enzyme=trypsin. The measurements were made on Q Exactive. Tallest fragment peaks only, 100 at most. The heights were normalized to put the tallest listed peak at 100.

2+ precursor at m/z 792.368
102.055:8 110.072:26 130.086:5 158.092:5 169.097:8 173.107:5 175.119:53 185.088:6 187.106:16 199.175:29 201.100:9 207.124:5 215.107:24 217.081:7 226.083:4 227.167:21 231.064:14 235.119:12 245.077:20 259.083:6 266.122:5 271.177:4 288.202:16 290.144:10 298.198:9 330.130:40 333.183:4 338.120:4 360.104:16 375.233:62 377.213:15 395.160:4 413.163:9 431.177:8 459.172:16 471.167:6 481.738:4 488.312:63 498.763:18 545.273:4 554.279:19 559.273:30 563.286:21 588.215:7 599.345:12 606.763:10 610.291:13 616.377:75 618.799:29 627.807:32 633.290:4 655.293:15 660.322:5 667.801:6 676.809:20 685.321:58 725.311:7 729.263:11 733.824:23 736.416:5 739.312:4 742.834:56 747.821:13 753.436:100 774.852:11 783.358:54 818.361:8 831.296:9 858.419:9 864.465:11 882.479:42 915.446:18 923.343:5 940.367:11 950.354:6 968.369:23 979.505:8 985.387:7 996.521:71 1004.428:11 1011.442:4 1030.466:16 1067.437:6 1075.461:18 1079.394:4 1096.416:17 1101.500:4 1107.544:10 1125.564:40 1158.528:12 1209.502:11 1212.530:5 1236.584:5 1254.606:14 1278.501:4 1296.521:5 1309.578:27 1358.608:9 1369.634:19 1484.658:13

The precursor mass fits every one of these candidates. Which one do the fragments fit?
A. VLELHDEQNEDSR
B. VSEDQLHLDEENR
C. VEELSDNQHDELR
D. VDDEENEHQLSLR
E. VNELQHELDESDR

The answer is D. Compare the matched b and y ions: 3 for A, 5 for B, 5 for C, 23 for D and 4 for E.

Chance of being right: 0.99
What each peak is: 753.44 y6, 616.38 y5, 996.52 y8, 375.23 y3, 685.32 y11++, 742.83 y12++, 783.36 parent-H2O++, 175.12 y1, 882.48 y7, 330.13 b3, 1125.56 y9, 627.81 y10++, 618.80 y10-H2O++, 110.07 imm. H, 733.82 y12-H2O++, 563.29 y9++, 676.81 y11-NH3++, 245.08 int(DE), 1369.63 y11, 554.28 y9-H2O++, 498.76 y8++, 1096.42 b9, 187.11 a2, 360.10 int(DDE), 288.20 y2, 459.17 b4, 1254.61 y10, 1484.66 y12, 599.35 y5-NH3, 1209.50 b10, 864.47 y7-H2O, 1107.54 y9-H2O, 831.30 b7, 102.06 imm. E, 431.18 a4, 588.22 b5, 217.08 int(DE-CO), 950.35 b8-H2O, 266.12 int(HQ), 158.09 y1-NH3, 1296.52 b11, 736.42 y6-NH3, 271.18 y2-NH3, 1079.39 b9-NH3